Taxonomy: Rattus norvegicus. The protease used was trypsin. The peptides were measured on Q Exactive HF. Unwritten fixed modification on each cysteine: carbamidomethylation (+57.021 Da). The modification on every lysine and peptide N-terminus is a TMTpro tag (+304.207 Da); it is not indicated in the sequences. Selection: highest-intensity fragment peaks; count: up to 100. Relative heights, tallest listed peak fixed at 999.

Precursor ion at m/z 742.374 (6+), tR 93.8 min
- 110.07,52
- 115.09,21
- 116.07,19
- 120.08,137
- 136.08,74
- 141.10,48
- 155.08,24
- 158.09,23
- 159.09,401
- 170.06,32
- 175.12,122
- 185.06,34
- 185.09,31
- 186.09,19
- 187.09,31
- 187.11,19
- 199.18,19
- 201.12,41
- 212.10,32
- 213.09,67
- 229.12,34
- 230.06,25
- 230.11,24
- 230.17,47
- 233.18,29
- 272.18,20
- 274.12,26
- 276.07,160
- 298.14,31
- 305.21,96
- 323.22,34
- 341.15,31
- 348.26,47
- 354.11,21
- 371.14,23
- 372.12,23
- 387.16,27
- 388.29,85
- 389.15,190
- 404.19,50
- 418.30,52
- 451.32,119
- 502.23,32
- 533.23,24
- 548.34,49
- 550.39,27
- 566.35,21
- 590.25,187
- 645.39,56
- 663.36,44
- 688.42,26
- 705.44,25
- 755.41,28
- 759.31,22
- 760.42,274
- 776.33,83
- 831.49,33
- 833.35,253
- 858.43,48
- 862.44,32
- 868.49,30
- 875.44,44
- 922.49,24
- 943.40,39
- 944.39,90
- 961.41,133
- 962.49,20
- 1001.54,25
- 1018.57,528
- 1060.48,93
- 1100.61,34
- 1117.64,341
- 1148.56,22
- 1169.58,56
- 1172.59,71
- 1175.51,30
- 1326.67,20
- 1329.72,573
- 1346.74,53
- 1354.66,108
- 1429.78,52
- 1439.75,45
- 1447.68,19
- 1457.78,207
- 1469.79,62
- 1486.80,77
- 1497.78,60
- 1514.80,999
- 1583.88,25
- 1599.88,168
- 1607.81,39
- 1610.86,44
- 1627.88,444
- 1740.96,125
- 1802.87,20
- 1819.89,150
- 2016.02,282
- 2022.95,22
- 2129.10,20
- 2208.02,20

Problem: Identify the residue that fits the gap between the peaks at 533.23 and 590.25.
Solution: Taking the difference yields 57.02, in agreement with glycine (G), residue mass 57.02.

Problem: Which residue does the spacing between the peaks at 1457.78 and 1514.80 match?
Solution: A gap of 57.02 fits glycine (G), residue mass 57.02.

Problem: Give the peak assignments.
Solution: 158.09 y1-NH3+, 159.09 W immonium, 175.12 y1+, 185.09 int PD-CO, 186.09 int QG, 201.12 int DL-CO, 213.09 int PD, 229.12 int DL, 274.12 int LC, 276.07 int CD, 305.21 cleaved tag, 341.15 int PDQ, 387.16 y3-NH3+, 389.15 int LCD, 404.19 y3+, 418.30 b1+, 502.23 int LLCD, 533.23 y4+, 548.34 int DK, 590.25 y5+, 645.39 int PDK, 663.36 int DKD, 688.42 b3-NH3+, 705.44 b3+, 759.31 y6-NH3+, 760.42 int DPDK, 776.33 y6+, 833.35 y7+, 943.40 y8-H2O+, 944.39 y8-NH3+, 961.41 y8+, 1001.54 b6-NH3+, 1018.57 b6+, 1060.48 y9+, 1100.61 b7-NH3+, 1117.64 b7+, 1175.51 y10+, 1329.72 b9+, 1429.78 a10+, 1439.75 b10-H2O+, 1457.78 b10+, 1486.80 a11+, 1497.78 b11-NH3+, 1514.80 b11+, 1599.88 a12+, 1607.81 y11+, 1610.86 b12-NH3+, 1627.88 b12+, 1740.96 b13+, 1802.87 y13-NH3+, 1819.89 y13+, 2016.02 b15+, 2129.10 b16+, 2208.02 y16+

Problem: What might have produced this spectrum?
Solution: IMRPTDVPDQGLLCDLLWSDPDKDVQGWGENDR
P(correct): 99%
Close rivals: none in contention